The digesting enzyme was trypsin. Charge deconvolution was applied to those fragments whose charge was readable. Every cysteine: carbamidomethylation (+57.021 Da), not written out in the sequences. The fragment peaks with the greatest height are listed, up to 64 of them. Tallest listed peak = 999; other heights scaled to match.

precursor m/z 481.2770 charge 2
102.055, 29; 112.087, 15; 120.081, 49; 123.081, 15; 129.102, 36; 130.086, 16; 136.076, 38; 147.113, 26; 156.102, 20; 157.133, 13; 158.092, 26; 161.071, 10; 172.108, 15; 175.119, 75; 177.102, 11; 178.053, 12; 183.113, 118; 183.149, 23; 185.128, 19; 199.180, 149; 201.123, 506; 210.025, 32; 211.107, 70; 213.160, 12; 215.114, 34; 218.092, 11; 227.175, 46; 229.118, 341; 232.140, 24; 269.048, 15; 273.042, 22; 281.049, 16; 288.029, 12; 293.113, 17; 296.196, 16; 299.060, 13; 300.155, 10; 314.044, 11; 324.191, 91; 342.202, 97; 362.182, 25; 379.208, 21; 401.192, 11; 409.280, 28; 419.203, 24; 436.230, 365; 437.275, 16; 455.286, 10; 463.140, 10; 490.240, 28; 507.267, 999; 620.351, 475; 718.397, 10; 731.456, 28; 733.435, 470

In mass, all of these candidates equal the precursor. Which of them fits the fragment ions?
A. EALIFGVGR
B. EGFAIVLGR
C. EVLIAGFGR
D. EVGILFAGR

EVLIAGFGR (C). Count the b and y ions that match: 2 for A, 2 for B, 10 for C and 4 for D.

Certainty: high
Fragment annotation:
102.055,a(1)
112.087,imm. R-NH3
120.081,imm. F
157.133,internal IA-CO
158.092,y(1)-NH3
175.119,y(1)
185.128,internal IA
199.180,internal LI-CO
201.123,a(2)
211.107,b(2)-H2O
213.160,internal VL
215.114,y(2)-NH3
227.175,internal LI
229.118,b(2)
232.140,y(2)
324.191,b(3)-H2O
342.202,b(3)
362.182,y(3)-NH3
379.208,y(3)
419.203,y(4)-NH3
436.230,y(4)
437.275,b(4)-H2O
455.286,b(4)
490.240,y(5)-NH3
507.267,y(5)
620.351,y(6)
733.435,y(7)